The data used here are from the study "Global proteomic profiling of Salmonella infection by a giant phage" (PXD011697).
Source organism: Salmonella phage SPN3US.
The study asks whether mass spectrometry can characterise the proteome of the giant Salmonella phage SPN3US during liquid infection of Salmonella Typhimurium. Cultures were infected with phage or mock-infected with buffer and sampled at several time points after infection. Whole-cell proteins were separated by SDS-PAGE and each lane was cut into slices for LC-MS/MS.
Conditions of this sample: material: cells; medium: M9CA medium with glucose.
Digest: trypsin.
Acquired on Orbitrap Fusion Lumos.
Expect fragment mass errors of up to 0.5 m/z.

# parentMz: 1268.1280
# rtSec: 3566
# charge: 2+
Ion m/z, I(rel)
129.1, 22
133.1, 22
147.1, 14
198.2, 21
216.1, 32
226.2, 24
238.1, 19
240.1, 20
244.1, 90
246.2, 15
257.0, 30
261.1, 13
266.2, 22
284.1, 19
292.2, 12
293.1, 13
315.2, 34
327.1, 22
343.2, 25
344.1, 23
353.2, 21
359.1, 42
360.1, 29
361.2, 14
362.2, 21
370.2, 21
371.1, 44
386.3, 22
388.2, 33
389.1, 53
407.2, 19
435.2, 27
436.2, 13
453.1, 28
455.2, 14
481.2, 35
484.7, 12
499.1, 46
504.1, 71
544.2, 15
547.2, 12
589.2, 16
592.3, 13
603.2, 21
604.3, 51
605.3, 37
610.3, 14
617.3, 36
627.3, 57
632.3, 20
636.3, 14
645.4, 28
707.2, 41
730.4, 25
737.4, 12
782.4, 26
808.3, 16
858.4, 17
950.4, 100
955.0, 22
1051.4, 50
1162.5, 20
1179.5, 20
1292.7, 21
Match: [Gln->pyro-Glu]-QTASQQPYQDLLQTPAHTSAAAPK [near certain]
PTMs: cyclisation to pyroglutamate on the N-terminus | Elemental formula: C110H171N31O38 | Precursor mass error: +0.5 ppm | Intensity explained: 47% | Bond coverage: 15 of 23 | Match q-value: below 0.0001
Labelled peaks:
y1-H2O 129.1
y1 147.1
y2-H2O 226.2
y2 244.1
b3-H2O 266.2
b3 284.1
y3 315.2
a4 343.2
b4-H2O 353.2
b4 371.1
y4 386.3
b5-H2O 481.2
b5 499.1
y6 544.2
b6-NH3 610.3
b6 627.3
y7 645.4
b7-NH3 707.2
y8 782.4
y10 950.4
y18++ 955.0
y11 1051.4
y12-NH3 or y22++ 1162.5
y12 1179.5
y13 1292.7